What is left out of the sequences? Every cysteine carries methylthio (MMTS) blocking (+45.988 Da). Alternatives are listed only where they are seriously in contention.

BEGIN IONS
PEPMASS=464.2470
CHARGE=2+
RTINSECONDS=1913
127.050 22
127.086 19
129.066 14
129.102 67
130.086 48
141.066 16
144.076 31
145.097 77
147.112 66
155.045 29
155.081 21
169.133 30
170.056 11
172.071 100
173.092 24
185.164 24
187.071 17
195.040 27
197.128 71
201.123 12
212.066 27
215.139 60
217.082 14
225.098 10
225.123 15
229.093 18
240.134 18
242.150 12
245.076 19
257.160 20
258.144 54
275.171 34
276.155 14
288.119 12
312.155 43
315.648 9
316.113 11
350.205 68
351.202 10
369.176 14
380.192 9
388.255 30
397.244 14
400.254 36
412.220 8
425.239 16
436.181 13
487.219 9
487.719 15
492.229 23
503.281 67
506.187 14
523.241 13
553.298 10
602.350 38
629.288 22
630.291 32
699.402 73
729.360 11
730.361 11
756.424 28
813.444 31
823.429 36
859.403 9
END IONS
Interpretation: NGGPVDIQK - 0.99
Modifications: none
Theoretical neutral mass: 926.4821 Da
Mass error: -2.9 ppm
Share of listed intensity explained: 60%
Bonds covered: 8 of 8
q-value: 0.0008
Observed mass: 926.479 Da
Annotation: 127.086 int GP-CO, 129.102 y_1-H2O, 130.086 y_1-NH3, 144.076 a_2, 147.112 y_1, 155.045 b_2-NH3, 155.081 int GP, 169.133 int PV-CO, 172.071 b_2, 197.128 int PV, 212.066 b_3-NH3, 229.093 b_3, 242.150 int IQ, 257.160 y_2-H2O, 258.144 y_2-NH3, 275.171 y_2, 312.155 int PVD, 350.205 y_6++, 369.176 int GPVD, 388.255 y_3, 425.239 int PVDI, 503.281 y_4, 553.298 int PVDIQ, 602.350 y_5, 699.402 y_6, 756.424 y_7, 813.444 y_8

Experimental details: Source species: Marchantia polymorpha. Enzyme: trypsin. The fragmentation method was HCD, and the measurements were made on Orbitrap Exploris 480.